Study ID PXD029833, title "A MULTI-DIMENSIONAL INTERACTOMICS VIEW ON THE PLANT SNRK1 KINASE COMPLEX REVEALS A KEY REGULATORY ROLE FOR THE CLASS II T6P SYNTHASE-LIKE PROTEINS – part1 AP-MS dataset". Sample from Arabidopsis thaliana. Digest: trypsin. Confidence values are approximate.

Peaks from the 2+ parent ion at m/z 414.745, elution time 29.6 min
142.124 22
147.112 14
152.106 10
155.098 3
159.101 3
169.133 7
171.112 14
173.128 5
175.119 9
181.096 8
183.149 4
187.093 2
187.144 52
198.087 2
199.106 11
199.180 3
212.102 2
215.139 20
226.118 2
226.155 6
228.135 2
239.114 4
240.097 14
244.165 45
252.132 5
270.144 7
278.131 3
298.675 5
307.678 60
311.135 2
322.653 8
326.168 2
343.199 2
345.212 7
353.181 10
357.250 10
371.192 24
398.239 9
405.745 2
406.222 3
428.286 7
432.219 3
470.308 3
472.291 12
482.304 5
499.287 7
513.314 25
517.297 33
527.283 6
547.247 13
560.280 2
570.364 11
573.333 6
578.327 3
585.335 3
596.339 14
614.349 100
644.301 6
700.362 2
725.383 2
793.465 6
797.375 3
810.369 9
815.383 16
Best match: LTPTATPK, probability 95%
Chemical formula: C37H65N9O12
Matched intensity: 61%
Bonds covered: 5 of 7
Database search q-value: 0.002
Protein match: (thale cress) hypothetical protein (At1g16520, A0A178W1A5)
Measured neutral mass: 827.475 Da
Fragment annotation:
147.11  y1
171.11  int(TP-CO)
181.10  int(TP-H2O)
187.14  a2
199.11  int(TP)
215.14  b2
226.16  y2-H2O
244.17  y2
252.13  int(PTA-H2O)
270.14  int(PTA)
298.68  y6-H2O 2+
307.68  y6 2+
345.21  y3
371.19  int(TPTA)
398.24  y4-H2O
499.29  y5-H2O
517.30  y5
596.34  y6-H2O
614.35  y6